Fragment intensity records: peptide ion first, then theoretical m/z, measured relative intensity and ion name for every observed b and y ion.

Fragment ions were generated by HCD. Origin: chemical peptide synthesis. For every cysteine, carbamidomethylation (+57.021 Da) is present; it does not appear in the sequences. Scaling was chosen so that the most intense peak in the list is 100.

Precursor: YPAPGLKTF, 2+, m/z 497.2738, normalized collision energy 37
166.086 <32> = y1 / 261.123 <61> = b2 / 267.134 <20> = y2 / 331.697 <61> = y6++ / 332.160 <13> = b3 / 367.216 <3> = y7++ / 395.229 <25> = y3 / 415.742 <5> = y8++ /
508.313 <5> = y4 / 565.334 <19> = y5 / 599.319 <3> = b6 / 662.387 <100> = y6 / 733.424 <23> = y7 / 830.477 <4> = y8

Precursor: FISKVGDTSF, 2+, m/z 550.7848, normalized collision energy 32
166.086 <61> = y1 / 253.118 <25> = y2 / 261.160 <20> = b2 / 348.192 <2> = b3 / 354.166 <2> = y3 / 468.245 <1> = b9++ / 476.287 <2> = b4 / 526.214 <2> = y5 /
575.355 <8> = b5 / 625.283 <10> = y6 / 632.377 <2> = b6 / 747.404 <4> = b7 / 753.378 <7> = y7 / 840.410 <100> = y8 / 848.451 <6> = b8 / 935.483 <6> = b9 /
953.494 <10> = y9

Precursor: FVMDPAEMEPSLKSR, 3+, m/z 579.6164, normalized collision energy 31
175.119 <2> = y1 / 247.144 <33> = b2 / 262.151 <4> = y2 / 344.211 <5> = y6++ / 390.246 <4> = y3 / 474.253 <2> = y8++ / 493.212 <3> = b4 / 538.774 <7> = y9++ /
574.292 <7> = y10++ / 590.362 <1> = y5 / 622.819 <100> = y11++ / 680.332 <16> = y12++ / 687.415 <52> = y6 / 745.853 <21> = y13++ / 790.344 <1> = b7 / 795.387 <2> = y14++ /
816.457 <20> = y7 / 947.498 <22> = y8 / 1076.541 <15> = y9 / 1147.578 <8> = y10 / 1244.630 <6> = y11

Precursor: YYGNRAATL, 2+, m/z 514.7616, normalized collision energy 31
132.102 <7> = y1 / 233.150 <8> = y2 / 327.134 <5> = b2 / 531.325 <2> = y5 / 645.368 <5> = y6 / 654.299 <2> = b5 / 702.389 <100> = y7 / 725.337 <3> = b6 /
796.374 <11> = b7 / 865.453 <37> = y8 / 897.421 <5> = b8

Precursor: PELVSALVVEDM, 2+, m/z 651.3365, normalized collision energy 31
150.058 <94> = y1 / 227.103 <21> = b2 / 265.085 <100> = y2 / 340.187 <55> = b3 / 394.128 <20> = y3 / 439.255 <56> = b4 / 493.196 <26> = y4 / 526.287 <8> = b5 /
592.265 <8> = y5 / 597.324 <37> = b6 / 705.349 <4> = y6 / 710.408 <98> = b7 / 809.477 <62> = b8 / 908.545 <10> = b9

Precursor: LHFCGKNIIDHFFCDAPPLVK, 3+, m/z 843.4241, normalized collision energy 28
147.113 <44> = y1 / 246.181 <28> = y2 / 251.150 <100> = b2 / 398.219 <37> = b3 / 553.371 <44> = y5 / 624.408 <40> = y6 / 741.869 <26> = b12++ / 815.403 <21> = b13++ /
899.466 <19> = y8 / 952.932 <31> = b15++ / 988.451 <37> = b16++ / 1046.534 <38> = y9 / 1066.027 <22> = y18++ / 1083.577 <12> = b9 / 1139.561 <52> = y19++ / 1142.046 <14> = b19++ /
1198.604 <15> = b10 / 1335.663 <15> = b11

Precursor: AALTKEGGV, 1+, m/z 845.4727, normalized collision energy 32
143.081 <5> = b2 / 256.166 <44> = b3 / 357.213 <84> = b4 / 361.172 <7> = y4 / 485.308 <15> = b5 / 489.267 <72> = y5 / 590.314 <49> = y6 / 614.351 <100> = b6 /
671.372 <34> = b7 / 703.398 <17> = y7 / 728.394 <16> = b8

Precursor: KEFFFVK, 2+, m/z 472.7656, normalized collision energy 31
147.113 <100> = y1 / 246.181 <54> = y2 / 258.145 <15> = b2 / 393.250 <41> = y3 / 405.213 <19> = b3 / 540.318 <33> = y4 / 552.282 <35> = b4 / 687.386 <67> = y5 /
699.350 <33> = b5 / 798.419 <26> = b6 / 816.429 <96> = y6

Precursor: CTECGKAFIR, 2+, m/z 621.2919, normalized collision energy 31
175.119 <44> = y1 / 262.086 <36> = b2 / 288.203 <11> = y2 / 346.216 <2> = y6++ / 391.128 <28> = b3 / 426.231 <25> = y7++ / 435.271 <25> = y3 / 490.753 <21> = y8++ /
506.309 <47> = y4 / 541.277 <41> = y9++ / 551.159 <4> = b4 / 634.404 <16> = y5 / 691.425 <73> = y6 / 851.456 <100> = y7 / 954.381 <3> = b8 / 980.498 <100> = y8 /
1067.465 <3> = b9 / 1081.546 <12> = y9